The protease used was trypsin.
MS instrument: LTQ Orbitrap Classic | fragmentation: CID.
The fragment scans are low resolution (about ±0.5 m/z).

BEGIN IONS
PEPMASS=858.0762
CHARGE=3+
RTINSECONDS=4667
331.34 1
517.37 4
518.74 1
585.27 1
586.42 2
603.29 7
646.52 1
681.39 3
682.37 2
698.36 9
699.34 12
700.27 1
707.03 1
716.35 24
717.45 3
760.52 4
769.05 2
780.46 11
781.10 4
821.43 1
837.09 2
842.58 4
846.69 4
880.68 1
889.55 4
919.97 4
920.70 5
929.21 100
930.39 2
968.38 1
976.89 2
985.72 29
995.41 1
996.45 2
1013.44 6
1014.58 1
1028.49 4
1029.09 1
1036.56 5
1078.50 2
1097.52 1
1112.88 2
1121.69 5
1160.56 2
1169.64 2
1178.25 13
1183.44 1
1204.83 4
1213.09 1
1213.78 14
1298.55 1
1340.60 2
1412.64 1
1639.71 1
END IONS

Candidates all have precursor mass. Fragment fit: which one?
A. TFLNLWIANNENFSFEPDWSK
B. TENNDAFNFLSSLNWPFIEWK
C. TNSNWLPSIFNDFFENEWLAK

C (TNSNWLPSIFNDFFENEWLAK). Matched b and y ions stand at 2 for A, 2 for B and 21 for C.

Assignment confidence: high
Peak identities:
929.21: y15++
985.72: y16++
716.35: b6+
1213.78: b20++
1178.25: b19++
699.34: b6-NH3+
780.46: y12++
603.29: b5+
1013.44: b9+
1121.69: b18++
1036.56: y8+
889.55: y7+
1204.83: b20-H2O++
517.37: y4+
760.52: y6+
842.58: b14++
919.97: y15-H2O++
1028.49: b17++
717.45: b6+ isotope
996.45: b9-NH3+
586.42: b5-NH3+
769.05: b13++
700.27: b6-NH3+ isotope
1014.58: b9+ isotope